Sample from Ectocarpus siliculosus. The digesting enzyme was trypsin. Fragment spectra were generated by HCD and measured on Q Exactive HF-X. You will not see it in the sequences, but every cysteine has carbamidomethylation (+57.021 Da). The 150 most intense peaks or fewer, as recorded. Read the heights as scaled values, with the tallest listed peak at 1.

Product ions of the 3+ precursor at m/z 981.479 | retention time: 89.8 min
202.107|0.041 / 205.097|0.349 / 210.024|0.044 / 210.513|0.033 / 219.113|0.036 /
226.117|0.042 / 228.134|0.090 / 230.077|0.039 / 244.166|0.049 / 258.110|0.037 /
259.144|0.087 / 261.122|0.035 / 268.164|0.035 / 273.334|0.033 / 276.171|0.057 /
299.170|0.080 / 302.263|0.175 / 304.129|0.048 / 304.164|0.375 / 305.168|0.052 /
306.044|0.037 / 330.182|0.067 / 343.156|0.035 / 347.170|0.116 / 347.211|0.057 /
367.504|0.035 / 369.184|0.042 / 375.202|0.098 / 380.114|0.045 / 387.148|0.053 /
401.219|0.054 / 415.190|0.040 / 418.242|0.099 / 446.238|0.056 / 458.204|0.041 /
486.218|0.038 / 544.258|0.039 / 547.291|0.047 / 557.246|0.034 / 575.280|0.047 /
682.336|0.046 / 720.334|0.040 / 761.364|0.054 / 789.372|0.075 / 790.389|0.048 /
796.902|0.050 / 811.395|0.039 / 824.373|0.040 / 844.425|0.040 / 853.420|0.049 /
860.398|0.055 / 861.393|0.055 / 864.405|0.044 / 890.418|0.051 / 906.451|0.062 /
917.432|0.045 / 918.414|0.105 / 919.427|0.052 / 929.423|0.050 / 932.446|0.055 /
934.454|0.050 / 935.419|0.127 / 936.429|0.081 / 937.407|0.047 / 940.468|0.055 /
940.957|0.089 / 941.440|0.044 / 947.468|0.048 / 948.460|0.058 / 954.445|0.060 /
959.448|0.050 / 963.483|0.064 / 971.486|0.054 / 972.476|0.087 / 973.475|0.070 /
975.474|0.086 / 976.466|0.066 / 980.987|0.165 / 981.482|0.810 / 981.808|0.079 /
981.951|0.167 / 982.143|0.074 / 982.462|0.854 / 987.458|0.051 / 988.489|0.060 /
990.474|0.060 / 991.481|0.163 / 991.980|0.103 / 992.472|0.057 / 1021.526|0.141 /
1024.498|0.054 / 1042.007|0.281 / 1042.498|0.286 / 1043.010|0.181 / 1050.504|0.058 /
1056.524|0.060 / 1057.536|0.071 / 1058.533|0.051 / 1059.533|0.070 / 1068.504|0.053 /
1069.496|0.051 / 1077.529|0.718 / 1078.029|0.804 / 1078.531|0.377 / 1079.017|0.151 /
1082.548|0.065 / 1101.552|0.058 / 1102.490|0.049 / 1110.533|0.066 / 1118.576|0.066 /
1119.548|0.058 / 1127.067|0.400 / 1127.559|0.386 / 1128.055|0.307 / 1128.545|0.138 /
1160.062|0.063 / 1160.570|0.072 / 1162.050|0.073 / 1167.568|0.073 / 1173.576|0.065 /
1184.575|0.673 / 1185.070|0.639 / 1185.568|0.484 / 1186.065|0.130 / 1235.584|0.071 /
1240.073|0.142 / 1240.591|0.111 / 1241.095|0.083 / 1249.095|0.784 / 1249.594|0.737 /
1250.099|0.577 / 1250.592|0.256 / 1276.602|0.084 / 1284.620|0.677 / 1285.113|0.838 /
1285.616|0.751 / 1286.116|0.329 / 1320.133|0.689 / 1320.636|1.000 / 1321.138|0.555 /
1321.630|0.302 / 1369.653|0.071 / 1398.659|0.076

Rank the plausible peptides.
{"FGVAAEDVATTAYEIVRVDRDSGELVC": 0.99}

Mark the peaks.
b2 = 205.097, int GVA = 228.134, a3 = 276.171, int GVAA = 299.170, b3 = 304.164, b3 isotope = 305.168, b4 = 375.202, int AAED = 387.148, a5 = 418.242, b5 = 446.238, b6 = 575.280, b8 = 789.372, b9 = 860.398, y16-NH3^2+ = 932.446, y8 = 935.419, y8 isotope = 936.429, y16^2+ = 940.957, parent-H2O^3+ = 975.474, parent^3+ = 981.482, parent^3+ isotope = 981.808, parent^3+ 2nd isotope = 982.143, y17^2+ = 991.481, y17^2+ isotope = 991.980, y17^2+ 2nd isotope = 992.472, y18^2+ = 1042.007, y19-H2O^2+ = 1068.504, y19^2+ = 1077.529, y19^2+ isotope = 1078.029, y19^2+ 2nd isotope = 1078.531, b20^2+ = 1082.548, y20^2+ = 1127.067, y21^2+ = 1184.575, y21^2+ isotope = 1185.070, y21^2+ 2nd isotope = 1185.568, y21^2+ 3rd isotope = 1186.065, y22-H2O^2+ = 1240.073, y22-NH3^2+ = 1240.591, y22-NH3^2+ isotope = 1241.095, y22^2+ = 1249.095, y22^2+ isotope = 1249.594, y22^2+ 2nd isotope = 1250.099, y22^2+ 3rd isotope = 1250.592, b24^2+ = 1276.602, y23^2+ = 1284.620, y23^2+ isotope = 1285.113, y23^2+ 2nd isotope = 1285.616, y23^2+ 3rd isotope = 1286.116, y24^2+ = 1320.133, y24^2+ isotope = 1320.636, y24^2+ 2nd isotope = 1321.138, y24^2+ 3rd isotope = 1321.630, y25^2+ = 1369.653

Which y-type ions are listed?
y8, y16, y17, y18, y19, y20, y21, y22, y23, y24 and y25.

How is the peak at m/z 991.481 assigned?
m/z 991.481: y17^2+, the last 17 residues (TAYEIVRVDRDSGELVC), charge 2+.

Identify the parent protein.
Superoxide dismutase (Esi_0056_0049, D8LPY1), residues 287 to 313.

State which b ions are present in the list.
b2, b3, b4, b5, b6, b8, b9, b20 and b24.